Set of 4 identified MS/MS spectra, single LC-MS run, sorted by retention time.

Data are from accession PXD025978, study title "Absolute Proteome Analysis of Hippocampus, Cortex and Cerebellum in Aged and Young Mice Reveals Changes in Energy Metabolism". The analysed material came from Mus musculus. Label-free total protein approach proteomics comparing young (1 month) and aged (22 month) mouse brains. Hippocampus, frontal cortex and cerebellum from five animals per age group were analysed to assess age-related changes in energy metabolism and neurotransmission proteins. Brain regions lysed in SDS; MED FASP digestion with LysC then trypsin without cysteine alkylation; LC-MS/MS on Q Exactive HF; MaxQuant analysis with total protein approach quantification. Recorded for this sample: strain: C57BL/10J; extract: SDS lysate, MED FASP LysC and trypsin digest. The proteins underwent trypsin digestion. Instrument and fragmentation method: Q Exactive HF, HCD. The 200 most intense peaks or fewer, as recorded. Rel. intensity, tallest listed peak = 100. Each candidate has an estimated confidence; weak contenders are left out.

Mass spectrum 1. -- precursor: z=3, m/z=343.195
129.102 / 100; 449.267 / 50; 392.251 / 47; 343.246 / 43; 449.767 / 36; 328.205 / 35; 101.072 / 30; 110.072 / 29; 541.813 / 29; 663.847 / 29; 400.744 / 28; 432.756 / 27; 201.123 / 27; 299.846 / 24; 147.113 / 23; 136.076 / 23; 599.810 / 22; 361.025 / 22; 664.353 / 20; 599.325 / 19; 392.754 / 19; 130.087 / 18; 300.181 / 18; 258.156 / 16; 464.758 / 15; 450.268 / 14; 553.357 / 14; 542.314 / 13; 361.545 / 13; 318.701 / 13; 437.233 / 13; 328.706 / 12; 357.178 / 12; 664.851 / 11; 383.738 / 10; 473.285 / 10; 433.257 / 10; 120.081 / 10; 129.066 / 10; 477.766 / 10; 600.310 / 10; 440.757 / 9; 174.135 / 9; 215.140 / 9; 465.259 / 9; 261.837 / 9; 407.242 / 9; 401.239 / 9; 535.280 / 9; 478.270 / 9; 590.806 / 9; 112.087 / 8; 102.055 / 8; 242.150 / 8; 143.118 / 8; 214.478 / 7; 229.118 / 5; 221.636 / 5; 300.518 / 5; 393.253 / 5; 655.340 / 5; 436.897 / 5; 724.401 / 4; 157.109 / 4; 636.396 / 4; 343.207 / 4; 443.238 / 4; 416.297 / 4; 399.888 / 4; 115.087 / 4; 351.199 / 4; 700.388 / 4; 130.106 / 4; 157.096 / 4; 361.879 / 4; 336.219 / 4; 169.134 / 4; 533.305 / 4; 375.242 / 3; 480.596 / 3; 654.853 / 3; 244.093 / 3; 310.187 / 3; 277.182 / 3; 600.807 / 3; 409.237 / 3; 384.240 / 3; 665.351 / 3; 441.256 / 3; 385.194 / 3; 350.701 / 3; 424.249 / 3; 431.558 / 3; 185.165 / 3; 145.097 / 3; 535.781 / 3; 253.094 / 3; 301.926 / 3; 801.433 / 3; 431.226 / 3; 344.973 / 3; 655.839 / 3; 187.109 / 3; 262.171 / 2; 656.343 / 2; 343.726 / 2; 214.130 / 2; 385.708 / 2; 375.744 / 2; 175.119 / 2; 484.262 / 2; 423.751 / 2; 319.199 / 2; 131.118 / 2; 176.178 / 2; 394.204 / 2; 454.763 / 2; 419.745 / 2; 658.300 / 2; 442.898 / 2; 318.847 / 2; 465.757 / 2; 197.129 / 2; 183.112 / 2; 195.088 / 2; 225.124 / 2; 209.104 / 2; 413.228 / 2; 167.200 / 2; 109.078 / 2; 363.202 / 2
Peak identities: y1 +K (147.113) | y3 +LR (416.297) | y4 +H (553.357) | y4(2+) (277.182) | y5 +M[Oxidation] (700.388) | y5(2+) (350.701) | y6(2+) +L (407.242) | y7(2+) +D (464.758) | y1-18 (129.102) | y1-17 (130.087) | y5-64 (636.396) | y5-64(2+) (318.701) | y6-64(2+) (375.242) | y7-64(2+) (432.756) | a2 (187.109) | imm H (110.072) | imm R-17 (112.087) | y1-18+i (130.106) | y6-64(2+)+i (375.744) | y7-64(2+)+i (433.257) | y7(2+)+i (465.259) | y7(2+)+2i (465.757)
Candidates: {"VDLM[Oxidation]HLRK": 0.90}
Share of listed intensity explained: 24%
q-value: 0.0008

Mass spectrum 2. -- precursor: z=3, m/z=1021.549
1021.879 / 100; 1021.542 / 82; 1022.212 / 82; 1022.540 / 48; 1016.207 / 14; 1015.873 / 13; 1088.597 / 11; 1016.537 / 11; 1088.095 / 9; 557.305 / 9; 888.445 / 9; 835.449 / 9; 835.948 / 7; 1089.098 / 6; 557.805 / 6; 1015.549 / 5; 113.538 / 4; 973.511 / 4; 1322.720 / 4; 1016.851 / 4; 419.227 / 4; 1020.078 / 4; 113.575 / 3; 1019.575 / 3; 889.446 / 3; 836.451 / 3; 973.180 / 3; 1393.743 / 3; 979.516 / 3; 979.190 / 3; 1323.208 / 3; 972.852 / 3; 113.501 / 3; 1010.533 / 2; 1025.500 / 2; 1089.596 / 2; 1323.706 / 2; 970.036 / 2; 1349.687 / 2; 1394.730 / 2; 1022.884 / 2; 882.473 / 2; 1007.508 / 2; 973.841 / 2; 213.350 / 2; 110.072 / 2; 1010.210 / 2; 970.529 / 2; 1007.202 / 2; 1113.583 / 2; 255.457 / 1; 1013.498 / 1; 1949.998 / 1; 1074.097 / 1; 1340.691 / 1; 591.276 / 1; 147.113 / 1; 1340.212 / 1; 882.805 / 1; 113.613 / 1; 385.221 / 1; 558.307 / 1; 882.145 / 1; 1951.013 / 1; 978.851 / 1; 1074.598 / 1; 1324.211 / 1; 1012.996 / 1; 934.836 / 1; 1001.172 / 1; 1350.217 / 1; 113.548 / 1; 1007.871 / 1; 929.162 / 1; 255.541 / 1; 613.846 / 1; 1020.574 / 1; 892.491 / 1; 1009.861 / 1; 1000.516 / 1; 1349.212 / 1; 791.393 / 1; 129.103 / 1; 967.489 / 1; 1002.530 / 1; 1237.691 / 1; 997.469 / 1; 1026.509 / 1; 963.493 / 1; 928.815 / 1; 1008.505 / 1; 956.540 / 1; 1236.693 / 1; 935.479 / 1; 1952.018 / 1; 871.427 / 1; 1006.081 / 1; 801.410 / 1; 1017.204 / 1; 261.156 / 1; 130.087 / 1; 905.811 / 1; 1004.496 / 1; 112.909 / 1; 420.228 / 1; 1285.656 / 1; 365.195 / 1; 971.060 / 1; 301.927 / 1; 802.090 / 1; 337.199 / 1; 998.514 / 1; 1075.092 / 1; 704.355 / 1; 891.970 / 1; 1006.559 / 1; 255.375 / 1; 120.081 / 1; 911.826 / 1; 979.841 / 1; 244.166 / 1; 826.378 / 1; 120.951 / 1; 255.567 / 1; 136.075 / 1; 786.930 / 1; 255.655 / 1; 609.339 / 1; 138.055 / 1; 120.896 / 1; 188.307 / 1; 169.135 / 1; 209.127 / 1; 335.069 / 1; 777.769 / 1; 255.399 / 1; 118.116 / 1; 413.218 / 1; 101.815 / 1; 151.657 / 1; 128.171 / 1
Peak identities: y1 +K (147.113) | y2 +N (261.156) | y4 +SA (419.227) | y6 +GD (591.276) | y7 +L (704.355) | y8 +S (791.393) | y9 +P (888.445) | y10 +H (1025.500) | y14 (1393.743) | b3 +LRD (385.221) | b10 (1113.583) | b10(2+) (557.305) | b11(2+) +L (613.846) | b16(2+) (835.449) | b19(2+) +LGV (970.036) | b20(2+) +V (1019.575) | b21(2+) +H (1088.095) | b24(2+) +PSL (1236.693) | b26(2+) +GD (1322.720) | y1-18 (129.103) | y1-17 (130.087) | y9-17 (871.427) | y10-18 (1007.508) | precursor-18(3+) (1015.549) | precursor-17(3+) (1015.873) | precursor(3+) (1021.542) | imm H (110.072) | y4+i (420.228) | b10(2+)+i (557.805) | b10(2+)+2i (558.307) | b16(2+)+i (835.948) | b16(2+)+2i (836.451) | y9+i (889.446) | b19(2+)+i (970.529) | y10-18+i (1008.505) | precursor-17(3+)+i (1016.207) | precursor-17(3+)+2i (1016.537) | b20(2+)+i (1020.078) | b20(2+)+2i (1020.574) | precursor(3+)+i (1021.879) | precursor(3+)+2i (1022.212) | precursor(3+)+3i (1022.540) | y10+i (1026.509) | b21(2+)+i (1088.597) | b21(2+)+2i (1089.098) | b21(2+)+3i (1089.596)
Candidates: {"LRDSLGRTVDLGLTGDLGVVHPSLGDSANK": 0.90}
Share of listed intensity explained: 82%
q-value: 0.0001

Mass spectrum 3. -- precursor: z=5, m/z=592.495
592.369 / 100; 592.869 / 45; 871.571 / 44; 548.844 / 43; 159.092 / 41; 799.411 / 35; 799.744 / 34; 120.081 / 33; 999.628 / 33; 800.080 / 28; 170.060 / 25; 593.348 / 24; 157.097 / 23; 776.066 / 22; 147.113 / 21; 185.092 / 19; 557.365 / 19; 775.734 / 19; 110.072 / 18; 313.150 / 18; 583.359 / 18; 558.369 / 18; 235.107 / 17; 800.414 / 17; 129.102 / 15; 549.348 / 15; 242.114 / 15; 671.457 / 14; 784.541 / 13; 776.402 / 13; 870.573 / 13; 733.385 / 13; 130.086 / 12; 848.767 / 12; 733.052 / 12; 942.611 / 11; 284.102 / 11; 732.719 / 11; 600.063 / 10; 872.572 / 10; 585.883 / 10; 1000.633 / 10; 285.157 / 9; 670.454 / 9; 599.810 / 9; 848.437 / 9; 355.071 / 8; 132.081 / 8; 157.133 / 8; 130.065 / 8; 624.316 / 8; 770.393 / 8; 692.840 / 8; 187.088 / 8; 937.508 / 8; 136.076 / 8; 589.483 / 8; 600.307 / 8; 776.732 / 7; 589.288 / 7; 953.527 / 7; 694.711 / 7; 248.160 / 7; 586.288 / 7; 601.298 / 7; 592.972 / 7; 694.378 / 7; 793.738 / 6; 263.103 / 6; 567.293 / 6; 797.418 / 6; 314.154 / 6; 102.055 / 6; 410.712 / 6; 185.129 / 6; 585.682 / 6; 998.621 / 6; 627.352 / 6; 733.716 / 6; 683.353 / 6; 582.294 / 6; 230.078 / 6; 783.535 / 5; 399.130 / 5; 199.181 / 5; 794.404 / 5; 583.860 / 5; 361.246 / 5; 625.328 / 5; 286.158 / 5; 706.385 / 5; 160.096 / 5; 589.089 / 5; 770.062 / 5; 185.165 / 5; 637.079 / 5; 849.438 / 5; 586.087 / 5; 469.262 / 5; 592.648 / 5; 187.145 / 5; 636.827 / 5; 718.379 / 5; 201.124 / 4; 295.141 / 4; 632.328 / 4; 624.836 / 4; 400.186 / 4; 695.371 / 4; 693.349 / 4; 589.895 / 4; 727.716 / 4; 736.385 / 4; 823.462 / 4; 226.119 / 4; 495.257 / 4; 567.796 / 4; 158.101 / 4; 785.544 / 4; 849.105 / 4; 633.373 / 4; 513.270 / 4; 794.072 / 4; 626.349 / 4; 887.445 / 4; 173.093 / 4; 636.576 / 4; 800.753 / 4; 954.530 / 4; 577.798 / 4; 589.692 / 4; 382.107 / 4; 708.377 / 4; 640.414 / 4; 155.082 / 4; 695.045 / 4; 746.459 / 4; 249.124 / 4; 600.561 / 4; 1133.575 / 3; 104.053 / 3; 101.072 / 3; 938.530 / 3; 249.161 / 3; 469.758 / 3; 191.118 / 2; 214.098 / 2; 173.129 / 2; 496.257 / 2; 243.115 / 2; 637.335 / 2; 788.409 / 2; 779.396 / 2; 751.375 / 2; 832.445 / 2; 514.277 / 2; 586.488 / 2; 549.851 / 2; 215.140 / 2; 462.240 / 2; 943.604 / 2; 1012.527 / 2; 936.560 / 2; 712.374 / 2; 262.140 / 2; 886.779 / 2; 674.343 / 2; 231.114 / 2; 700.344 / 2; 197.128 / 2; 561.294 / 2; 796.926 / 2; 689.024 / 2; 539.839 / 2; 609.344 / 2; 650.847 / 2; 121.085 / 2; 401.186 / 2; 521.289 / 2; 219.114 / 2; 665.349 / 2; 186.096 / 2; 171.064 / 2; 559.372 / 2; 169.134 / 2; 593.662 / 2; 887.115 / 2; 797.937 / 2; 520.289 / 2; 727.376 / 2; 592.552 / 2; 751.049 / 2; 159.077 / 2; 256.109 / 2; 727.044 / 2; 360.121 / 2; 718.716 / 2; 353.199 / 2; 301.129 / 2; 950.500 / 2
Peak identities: y1 +K (147.113) | y2 +D (262.140) | y6(2+) (353.199) | y7(2+) +D (410.712) | y10 +ALE (1133.575) | y10(2+) (567.293) | y11(2+) +N (624.316) | y12(2+) +H (692.840) | y18(3+) (694.378) | y19(3+) +D (732.719) | y20(3+) +E (775.734) | y21(3+) +A (799.411) | y22(3+) +F (848.437) | y23(3+) +D (886.779) | b2 +WN (301.129) | y1-18 (129.102) | y1-17 (130.086) | b2-17 (284.102) | b3-17 (399.130) | precursor-17(5+) (589.089) | imm Q (101.072) | imm E (102.055) | imm H (110.072) | imm F (120.081) | imm W (159.092) | imm F+i (121.085) | imm W+i (160.096) | y10(2+)+i (567.796) | precursor-17(5+)+i (589.288) | precursor-17(5+)+2i (589.483) | y18(3+)+i (694.711) | y18(3+)+2i (695.045) | y19(3+)+i (733.052) | y19(3+)+2i (733.385) | y19(3+)+3i (733.716) | y20(3+)+i (776.066) | y20(3+)+2i (776.402) | y20(3+)+3i (776.732) | y21(3+)+i (799.744) | y21(3+)+2i (800.080) | y21(3+)+3i (800.414) | y22(3+)+i (848.767) | y22(3+)+2i (849.105) | y22(3+)+3i (849.438) | y23(3+)+i (887.115) | y23(3+)+2i (887.445)
Candidates: {"WNDFAEDSLRVIQHNALEDRSISDK": 0.90}
Share of listed intensity explained: 32%
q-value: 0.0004
Further peaks fit a co-eluting peptide: SPGASLLPVLTK [z=2] - b2 (185.092) | b3 (242.114) | y2 (248.160) | b4 (313.150) | y3 (361.246) | b5 (400.186) | b6 (513.270) | y5 (557.365) | b7 (626.349) | y6 (670.454) | y7 (783.535) | y8 (870.573) | y10 (998.621)

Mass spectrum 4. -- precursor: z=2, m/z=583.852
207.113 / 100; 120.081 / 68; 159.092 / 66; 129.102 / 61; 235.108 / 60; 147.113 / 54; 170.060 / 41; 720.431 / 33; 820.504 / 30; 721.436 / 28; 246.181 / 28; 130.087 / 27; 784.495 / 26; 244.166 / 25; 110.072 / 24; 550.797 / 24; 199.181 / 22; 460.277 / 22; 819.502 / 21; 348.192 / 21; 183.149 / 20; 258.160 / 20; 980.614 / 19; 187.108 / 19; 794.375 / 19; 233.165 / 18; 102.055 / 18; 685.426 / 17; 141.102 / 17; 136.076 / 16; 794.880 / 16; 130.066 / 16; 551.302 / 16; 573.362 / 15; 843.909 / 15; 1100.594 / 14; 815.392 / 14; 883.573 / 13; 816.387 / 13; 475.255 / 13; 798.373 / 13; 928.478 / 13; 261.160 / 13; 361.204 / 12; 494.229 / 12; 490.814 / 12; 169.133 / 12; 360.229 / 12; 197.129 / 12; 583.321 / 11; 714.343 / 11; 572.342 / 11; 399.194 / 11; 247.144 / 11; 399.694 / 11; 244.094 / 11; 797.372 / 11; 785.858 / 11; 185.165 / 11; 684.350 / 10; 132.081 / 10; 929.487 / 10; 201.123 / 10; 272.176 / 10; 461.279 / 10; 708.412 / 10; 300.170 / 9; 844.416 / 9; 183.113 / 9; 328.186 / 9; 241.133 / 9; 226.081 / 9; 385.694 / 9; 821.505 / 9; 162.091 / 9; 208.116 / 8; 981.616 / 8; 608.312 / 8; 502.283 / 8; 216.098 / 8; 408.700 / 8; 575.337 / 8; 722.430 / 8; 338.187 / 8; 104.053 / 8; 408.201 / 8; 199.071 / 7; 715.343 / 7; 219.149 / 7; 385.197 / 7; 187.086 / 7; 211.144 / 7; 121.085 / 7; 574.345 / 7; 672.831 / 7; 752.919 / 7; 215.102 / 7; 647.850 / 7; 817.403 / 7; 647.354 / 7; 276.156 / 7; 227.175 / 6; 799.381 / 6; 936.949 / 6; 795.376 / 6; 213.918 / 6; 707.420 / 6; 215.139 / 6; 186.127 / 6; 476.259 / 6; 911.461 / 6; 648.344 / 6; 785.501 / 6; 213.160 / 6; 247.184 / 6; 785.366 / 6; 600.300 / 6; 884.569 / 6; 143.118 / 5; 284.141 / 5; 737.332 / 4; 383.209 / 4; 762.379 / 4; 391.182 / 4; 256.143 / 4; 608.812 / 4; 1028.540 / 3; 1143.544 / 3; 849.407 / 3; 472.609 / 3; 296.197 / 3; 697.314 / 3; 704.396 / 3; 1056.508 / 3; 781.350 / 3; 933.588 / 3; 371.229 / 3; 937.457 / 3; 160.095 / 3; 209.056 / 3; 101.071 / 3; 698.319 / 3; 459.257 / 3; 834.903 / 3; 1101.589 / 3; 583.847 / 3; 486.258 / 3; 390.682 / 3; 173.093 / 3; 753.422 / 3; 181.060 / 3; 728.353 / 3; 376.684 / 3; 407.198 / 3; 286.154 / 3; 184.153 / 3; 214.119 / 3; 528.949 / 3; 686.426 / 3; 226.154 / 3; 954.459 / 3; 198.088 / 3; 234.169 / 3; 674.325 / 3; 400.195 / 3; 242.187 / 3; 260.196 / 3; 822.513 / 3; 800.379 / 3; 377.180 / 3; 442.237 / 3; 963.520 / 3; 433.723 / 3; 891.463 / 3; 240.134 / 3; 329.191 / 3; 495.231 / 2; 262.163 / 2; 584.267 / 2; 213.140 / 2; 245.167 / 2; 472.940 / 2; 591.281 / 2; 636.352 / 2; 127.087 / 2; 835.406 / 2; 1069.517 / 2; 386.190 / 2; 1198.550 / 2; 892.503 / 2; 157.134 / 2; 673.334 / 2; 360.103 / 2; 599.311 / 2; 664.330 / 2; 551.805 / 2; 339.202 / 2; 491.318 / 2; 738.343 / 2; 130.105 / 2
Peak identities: y1 +K (147.113) | y2 +P (244.166) | y4 +TN (459.257) | y5 +I (572.342) | y6 +L (685.426) | y7 +V (784.495) | y8 +V (883.573) | y9 +P (980.614) | y9(2+) (490.814) | b2 +WP (284.141) | b3 +V (383.209) | y1-18 (129.102) | y1-17 (130.087) | y2-18 (226.154) | y4-17 (442.237) | a2 (256.143) | precursor-17(2+) (575.337) | precursor(2+) (583.847) | imm W (159.092) | y1-18+i (130.105) | imm W+i (160.095) | y2+i (245.167) | y9(2+)+i (491.318) | y6+i (686.426) | y7+i (785.501) | y8+i (884.569) | y9+i (981.616)
Candidates: {"WPVVLITNPK": 0.99}
Share of listed intensity explained: 20%
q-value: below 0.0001